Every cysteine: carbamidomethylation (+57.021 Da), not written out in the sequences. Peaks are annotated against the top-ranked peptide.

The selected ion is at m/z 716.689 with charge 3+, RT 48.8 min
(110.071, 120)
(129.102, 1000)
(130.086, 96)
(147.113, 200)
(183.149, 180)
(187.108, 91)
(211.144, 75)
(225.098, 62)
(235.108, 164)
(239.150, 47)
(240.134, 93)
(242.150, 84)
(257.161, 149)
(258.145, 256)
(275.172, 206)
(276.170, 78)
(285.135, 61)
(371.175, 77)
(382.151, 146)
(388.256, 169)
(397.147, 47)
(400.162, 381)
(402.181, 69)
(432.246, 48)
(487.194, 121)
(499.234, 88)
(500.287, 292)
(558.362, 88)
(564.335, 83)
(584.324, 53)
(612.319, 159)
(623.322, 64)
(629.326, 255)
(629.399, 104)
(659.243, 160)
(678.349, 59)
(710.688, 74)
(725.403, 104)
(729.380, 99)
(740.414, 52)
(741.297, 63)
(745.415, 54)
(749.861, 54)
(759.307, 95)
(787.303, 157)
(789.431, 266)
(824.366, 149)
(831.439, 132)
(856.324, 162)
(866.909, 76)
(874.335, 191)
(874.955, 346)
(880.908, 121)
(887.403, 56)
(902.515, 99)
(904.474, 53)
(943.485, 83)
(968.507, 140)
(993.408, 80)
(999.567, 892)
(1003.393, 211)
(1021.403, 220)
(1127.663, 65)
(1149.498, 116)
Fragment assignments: 129.10 y1-H2O, 999.57 y9, 400.16 b3, 874.96 y16++, 500.29 y9++, 789.43 y7, 258.15 y2-NH3, 629.33 y17+++, 1021.40 b9, 1003.39 b9-H2O, 275.17 y2, 147.11 y1, 874.34 b8, 183.15 internal PI-CO, 388.26 y3, 235.11 a2, 856.32 b8-H2O, 659.24 b6, 612.32 internal PICAGI, 787.30 b7, 824.37 b15++, 257.16 y2-H2O, 382.15 b3-H2O, 831.44 y15++, 880.91 b16++, 487.19 b4, 110.07 immonium H, 1149.50 b10, 629.40 y6, 902.52 y8, 130.09 y1-NH3, 759.31 a7, 558.36 y5, 499.23 internal PICAG, 242.15 internal IQ, 943.49 y17++, 564.34 y10++, 993.41 a9, 276.17 internal FK, 371.18 internal PIC, 211.14 internal PI, 710.69 precursor-H2O+++, 402.18 internal ICAG, 1127.66 y10, 225.10 internal HS, 285.14 internal FH, 678.35 y18+++, 745.42 y13++, 397.15 internal HSGD
Peptide: DFHSGDQSFKPICAGIIQK
P(correct): 0.99
PTMs: only the fixed ones | Elemental formula: C95H146N26O29S | Calculated mass: 2147.0470 Da | Explained intensity: 89% | Backbone bonds with an ion: 17 of 18 | Organism: Sulfurospirillum multivorans

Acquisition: The study covers Sulfurospirillum multivorans and Sulfurospirillum cavolei NBRC 109482. Proteomics of Sulfurospirillum multivorans and Sulfurospirillum cavolei to study fermentative hydrogen production. Cells were grown on pyruvate alone (fermentation) or pyruvate with fumarate as electron acceptor (respiration), and their proteomes were compared to identify the hydrogenase and enzymes involved in fermentation. Experimental condition: material: cells; extract: crude extract, short SDS gel cleanup. The digesting enzyme was trypsin. Recorded with HCD fragmentation (instrument: Orbitrap Fusion).